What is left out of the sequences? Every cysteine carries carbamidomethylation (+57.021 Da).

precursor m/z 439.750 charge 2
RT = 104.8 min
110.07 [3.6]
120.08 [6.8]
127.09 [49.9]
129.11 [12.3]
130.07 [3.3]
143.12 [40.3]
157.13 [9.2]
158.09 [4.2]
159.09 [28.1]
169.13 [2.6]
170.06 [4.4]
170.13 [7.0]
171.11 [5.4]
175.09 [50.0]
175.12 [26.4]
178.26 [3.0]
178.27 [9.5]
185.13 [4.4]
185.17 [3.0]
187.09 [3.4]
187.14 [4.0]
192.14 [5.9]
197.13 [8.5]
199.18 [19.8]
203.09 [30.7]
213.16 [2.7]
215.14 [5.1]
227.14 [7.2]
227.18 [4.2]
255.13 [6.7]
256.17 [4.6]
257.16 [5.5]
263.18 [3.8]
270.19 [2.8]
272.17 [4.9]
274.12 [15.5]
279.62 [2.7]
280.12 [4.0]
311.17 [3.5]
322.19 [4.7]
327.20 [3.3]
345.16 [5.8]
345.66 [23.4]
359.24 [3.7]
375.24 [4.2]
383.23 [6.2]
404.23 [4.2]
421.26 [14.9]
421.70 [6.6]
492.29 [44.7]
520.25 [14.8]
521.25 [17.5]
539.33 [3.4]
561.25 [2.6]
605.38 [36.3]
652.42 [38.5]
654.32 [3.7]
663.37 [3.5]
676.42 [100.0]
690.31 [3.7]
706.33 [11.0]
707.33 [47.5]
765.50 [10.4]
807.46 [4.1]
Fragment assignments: y1 175.12; y3 421.26; y4 492.29; y5 605.38; y6 676.42; y7 807.46; y7(2+) 404.23; b2 203.09; b3 274.12; y1-NH3 158.09; y2-NH3 257.16; a2 175.09; AL-CO internal 157.13; AL internal 185.13; ALA internal 256.17; immonium F 120.08
Peptide: AMALAFVR (confidence 99%)
Modified residues: none | Elemental formula: C40H67N11O9S | Share of listed intensity explained: 43% | Taxon: Rhizobium etli | Neutral mass: 877.485 Da

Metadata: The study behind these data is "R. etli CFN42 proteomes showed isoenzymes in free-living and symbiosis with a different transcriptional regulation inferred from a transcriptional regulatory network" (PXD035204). Biological source: Rhizobium etli CFN 42. The sample: strain: CFN42; material: free-living cells; setting: free-living culture; time: 6 h growth; medium: minimal medium with ammonium chloride and succinate. Digestion was done with trypsin. The mass spectrometer used was LTQ, with HCD as the fragmentation method.